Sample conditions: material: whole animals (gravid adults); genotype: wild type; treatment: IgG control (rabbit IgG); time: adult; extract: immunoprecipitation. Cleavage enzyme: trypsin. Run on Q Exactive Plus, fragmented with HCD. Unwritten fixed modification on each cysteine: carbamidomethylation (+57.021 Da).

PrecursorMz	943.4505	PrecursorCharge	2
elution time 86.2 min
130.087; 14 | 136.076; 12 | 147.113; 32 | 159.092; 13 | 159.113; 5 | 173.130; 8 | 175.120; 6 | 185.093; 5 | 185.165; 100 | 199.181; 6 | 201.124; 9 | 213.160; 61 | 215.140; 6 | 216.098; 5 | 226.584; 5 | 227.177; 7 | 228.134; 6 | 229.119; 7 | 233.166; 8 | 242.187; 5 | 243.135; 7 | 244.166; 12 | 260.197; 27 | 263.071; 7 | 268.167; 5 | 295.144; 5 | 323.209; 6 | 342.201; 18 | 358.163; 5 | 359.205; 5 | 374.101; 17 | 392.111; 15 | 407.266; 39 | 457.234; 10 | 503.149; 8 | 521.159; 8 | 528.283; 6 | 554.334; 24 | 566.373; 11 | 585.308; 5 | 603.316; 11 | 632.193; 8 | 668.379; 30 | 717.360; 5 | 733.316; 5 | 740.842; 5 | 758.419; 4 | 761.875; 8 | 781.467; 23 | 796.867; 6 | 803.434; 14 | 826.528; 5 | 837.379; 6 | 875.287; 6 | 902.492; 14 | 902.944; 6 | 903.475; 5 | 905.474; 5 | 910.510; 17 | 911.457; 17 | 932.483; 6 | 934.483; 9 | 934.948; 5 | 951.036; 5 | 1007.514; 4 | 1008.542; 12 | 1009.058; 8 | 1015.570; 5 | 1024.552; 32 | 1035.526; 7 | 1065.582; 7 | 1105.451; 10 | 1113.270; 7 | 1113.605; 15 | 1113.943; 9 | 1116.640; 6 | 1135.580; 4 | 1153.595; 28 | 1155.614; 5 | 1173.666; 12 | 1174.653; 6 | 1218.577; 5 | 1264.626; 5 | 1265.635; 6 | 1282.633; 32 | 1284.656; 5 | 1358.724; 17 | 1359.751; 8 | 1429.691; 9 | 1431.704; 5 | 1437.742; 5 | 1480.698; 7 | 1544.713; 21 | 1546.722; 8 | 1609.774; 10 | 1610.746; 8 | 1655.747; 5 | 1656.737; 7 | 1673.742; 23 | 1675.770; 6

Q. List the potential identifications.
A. VIEDM[+15.9949]EENELNFFIK
Reliability: firm, 99%

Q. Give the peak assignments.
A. 147.11 [y1]; 260.20 [y2]; 407.27 [y3]; 554.33 [y4]; 668.38 [y5]; 781.47 [y6]; 910.51 [y7]; 1024.55 [y8]; 1153.60 [y9]; 1282.63 [y10]; 1429.69 [y11]; 1544.71 [y12]; 1673.74 [y13]; 837.38 [y13++]; 213.16 [b2]; 342.20 [b3]; 457.23 [b4]; 733.32 [b6]; 1105.45 [b9]; 130.09 [y1-NH3]; 242.19 [y2-H2O]; 1007.51 [y8-NH3]; 1135.58 [y9-H2O]; 1264.63 [y10-H2O]; 1265.64 [y10-NH3]; 1480.70 [y12-CH4SO]; 1655.75 [y13-H2O]; 1656.74 [y13-NH3]; 185.17 [a2]; 911.46 [prec-CH4SO++]; 934.95 [prec-NH3++]; 215.14 [int. IE-CO]; 228.13 [int. LN]; 243.14 [int. IE]; 263.07 [int. DM[+15.9949]]; 295.14 [int. FF]; 358.16 [int. IED]; 521.16 [int. EDM[+15.9949]E]

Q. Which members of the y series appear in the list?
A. y1, y2, y3, y4, y5, y6, y7, y8, y9, y10, y11, y12 and y13.